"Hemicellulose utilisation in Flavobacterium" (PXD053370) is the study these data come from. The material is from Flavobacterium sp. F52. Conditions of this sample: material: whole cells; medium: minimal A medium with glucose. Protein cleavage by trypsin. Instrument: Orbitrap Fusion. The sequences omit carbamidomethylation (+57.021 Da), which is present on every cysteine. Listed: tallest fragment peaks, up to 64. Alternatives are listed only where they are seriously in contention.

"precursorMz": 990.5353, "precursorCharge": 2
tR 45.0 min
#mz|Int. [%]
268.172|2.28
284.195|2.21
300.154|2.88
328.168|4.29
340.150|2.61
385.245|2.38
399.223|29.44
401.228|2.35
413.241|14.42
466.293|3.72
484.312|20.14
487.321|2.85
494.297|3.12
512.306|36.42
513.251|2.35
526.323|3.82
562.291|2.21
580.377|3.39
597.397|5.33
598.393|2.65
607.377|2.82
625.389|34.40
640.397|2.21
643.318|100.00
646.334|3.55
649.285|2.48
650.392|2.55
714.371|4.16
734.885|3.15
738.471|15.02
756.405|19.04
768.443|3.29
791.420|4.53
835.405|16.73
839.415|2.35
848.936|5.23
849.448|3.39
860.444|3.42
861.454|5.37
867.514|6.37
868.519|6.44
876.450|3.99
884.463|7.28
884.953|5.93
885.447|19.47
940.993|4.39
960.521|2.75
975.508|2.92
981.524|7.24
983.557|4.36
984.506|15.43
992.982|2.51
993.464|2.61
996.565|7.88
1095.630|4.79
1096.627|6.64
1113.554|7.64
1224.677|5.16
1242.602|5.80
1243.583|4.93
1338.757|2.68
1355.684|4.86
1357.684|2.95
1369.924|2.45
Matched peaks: y5+ at 643.318, y6+ +I at 756.405, y7+ +E at 885.447, y8+ +V at 984.506, y9+ +E at 1113.554, y10+ +E at 1242.602, y11+ +L at 1355.684, y12++ +I at 734.885, y13++ +I at 791.420, y14++ +D at 848.936, y15++ +A at 884.463, y16++ +L at 940.993, b3+ +VLA at 284.195, b4+ +D at 399.223, b5+ +I at 512.306, b6+ +I at 625.389, b7+ +L at 738.471, b8+ +E at 867.514, b9+ +E at 996.565, b10+ +V at 1095.630, b11+ +E at 1224.677, b5-H2O+ at 494.297, b6-H2O+ at 607.377, a5+ at 484.312, a6+ at 597.397, precursor-H2O++ at 981.524, LAD internal at 300.154, LADI internal at 413.241, b8+ 13C at 868.519
Sequences that fit:
1. VLADIILEEVEIPFDHK (0.99)
Elemental formula: C92H146N20O28
Mass error: -2.8 ppm
Intensity explained: 76%
Cleavages seen: 12 of 16
Measured neutral mass: 1979.056 Da
Order not shown by the fragments: P13-K17